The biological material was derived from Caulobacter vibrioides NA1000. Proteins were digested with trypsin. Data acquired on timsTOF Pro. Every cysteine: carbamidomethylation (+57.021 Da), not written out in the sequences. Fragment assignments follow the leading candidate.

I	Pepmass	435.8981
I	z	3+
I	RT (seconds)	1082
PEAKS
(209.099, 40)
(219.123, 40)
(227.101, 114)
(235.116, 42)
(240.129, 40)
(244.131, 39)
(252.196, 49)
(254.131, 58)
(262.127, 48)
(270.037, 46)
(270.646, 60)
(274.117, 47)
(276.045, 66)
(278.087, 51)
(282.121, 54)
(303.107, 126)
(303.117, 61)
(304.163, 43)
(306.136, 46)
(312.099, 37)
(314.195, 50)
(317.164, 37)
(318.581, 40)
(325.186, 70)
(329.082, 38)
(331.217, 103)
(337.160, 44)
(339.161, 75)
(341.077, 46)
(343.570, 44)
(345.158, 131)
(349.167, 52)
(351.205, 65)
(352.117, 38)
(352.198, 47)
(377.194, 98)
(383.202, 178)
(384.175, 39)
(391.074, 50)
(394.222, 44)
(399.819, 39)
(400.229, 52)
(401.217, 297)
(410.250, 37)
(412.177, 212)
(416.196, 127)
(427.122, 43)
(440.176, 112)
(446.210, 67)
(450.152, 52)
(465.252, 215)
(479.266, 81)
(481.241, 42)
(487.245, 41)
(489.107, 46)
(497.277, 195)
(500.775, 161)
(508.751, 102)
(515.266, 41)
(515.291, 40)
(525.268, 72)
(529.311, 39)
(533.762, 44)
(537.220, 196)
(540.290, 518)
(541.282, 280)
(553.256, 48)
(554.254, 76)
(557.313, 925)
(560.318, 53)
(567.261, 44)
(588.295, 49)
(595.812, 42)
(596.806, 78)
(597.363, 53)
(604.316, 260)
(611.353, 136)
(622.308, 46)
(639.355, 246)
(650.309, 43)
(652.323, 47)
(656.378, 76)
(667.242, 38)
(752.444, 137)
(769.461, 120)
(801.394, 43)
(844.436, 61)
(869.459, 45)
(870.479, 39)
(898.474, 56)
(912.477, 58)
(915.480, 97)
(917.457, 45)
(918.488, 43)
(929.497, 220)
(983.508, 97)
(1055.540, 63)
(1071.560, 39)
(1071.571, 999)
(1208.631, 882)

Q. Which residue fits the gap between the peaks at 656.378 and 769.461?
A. The residue matching the gap of 113.083 is leucine or isoleucine (L/I), residue mass 113.084.

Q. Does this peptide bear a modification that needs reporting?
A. No, there is none to report.

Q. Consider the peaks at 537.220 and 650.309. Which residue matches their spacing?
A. Spacing 113.089 -> leucine or isoleucine (L/I), residue mass 113.084.

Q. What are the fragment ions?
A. y2 at 331.217; y4 at 557.313; y5 at 656.378; y6 at 769.461; y7 at 929.497; y7++ at 465.252; y8++ at 500.775; y9 at 1071.571; y10 at 1208.631; b2 at 235.116; b4 at 377.194; b5 at 537.220; b6 at 650.309; y2-NH3 at 314.195; y4-NH3 at 540.290; y4-NH3++ at 270.646; y5-NH3 at 639.355; y6-NH3 at 752.444; y7-NH3 at 912.477; y8-NH3 at 983.508; y10-H2O++ at 595.812; a6 at 622.308; internal-PE at 227.101; internal-ACL at 345.158; internal-PER at 383.202; internal-AACL at 416.196

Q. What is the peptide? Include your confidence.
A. PHAACLVPERR
Estimated confidence: 0.99

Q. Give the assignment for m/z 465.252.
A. The ion y7++ accounts for m/z 465.252: the last 7 residues (CLVPERR), charge 2+.

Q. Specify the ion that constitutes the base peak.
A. At m/z 1071.571 the ion is y9, which denotes the last 9 residues (AACLVPERR), charge 1+.